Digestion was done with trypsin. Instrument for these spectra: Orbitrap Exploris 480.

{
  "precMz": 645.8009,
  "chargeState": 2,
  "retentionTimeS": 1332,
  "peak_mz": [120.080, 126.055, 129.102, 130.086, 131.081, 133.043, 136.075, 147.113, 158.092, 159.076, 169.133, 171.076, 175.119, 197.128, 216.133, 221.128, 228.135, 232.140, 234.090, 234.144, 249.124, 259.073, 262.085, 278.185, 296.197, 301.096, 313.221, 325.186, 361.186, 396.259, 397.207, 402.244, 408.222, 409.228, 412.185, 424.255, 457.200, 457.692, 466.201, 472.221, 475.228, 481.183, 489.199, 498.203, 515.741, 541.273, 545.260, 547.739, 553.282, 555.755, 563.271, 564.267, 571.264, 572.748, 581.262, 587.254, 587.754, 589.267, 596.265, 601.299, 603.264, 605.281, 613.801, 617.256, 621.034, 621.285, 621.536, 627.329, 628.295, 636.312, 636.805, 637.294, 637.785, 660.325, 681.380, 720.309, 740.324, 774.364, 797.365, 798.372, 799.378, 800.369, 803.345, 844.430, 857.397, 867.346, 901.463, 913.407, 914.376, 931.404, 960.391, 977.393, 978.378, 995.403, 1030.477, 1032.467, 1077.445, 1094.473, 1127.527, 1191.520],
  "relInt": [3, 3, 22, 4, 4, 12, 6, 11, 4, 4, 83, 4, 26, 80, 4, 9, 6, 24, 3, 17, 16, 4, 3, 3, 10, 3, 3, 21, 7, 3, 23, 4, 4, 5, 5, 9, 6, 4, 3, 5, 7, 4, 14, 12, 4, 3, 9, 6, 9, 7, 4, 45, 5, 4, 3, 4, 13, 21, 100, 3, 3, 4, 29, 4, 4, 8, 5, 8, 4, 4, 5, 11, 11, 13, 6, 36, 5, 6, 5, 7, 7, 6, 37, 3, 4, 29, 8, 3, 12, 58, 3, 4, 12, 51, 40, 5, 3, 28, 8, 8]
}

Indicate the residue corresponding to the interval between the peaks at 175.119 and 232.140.
Spacing 57.021 -> glycine (G), residue mass 57.021.

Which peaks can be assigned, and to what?
175.119: y1 +R, 232.140: y2 +G, 361.186: y3 +E, 475.228: y4 +N, 589.267: y5 +N, 720.309: y6 +M, 867.346: y7 +M(+15.99), 995.403: y8 +Q, 498.203: y8++, 1094.473: y9 +V, 547.739: y9++, 1191.520: y10 +P, 596.265: y10++, 197.128: b2 +VP, 296.197: b3 +V, 424.255: b4 +Q, 158.092: y1-NH3, 571.264: y5-H2O, 803.345: y7-CH4SO, 931.404: y8-CH4SO, 977.393: y8-H2O, 978.378: y8-NH3, 489.199: y8-H2O++, 1030.477: y9-CH4SO, 1077.445: y9-NH3, 515.741: y9-CH4SO++, 1127.527: y10-CH4SO, 564.267: y10-CH4SO++, 587.754: y10-NH3++, 278.185: b3-H2O, 553.282: b5-H2O, 169.133: a2, 396.259: a4, 613.801: prec-CH4SO++, 228.135: internal-VQ, 325.186: internal-PVQ, 472.221: internal-PVQM(+15.99), 603.264: internal-PVQM(+15.99)M

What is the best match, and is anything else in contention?
  VPVQM(+15.99)MNNEGR [99%]

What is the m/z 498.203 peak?
The signal at m/z 498.203 is annotated y8++: the last 8 residues (QMMNNEGR), charge 2+.

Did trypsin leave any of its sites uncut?
Zero.

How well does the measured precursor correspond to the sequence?
The computed m/z is 645.8001; the error is therefore +1.2 ppm.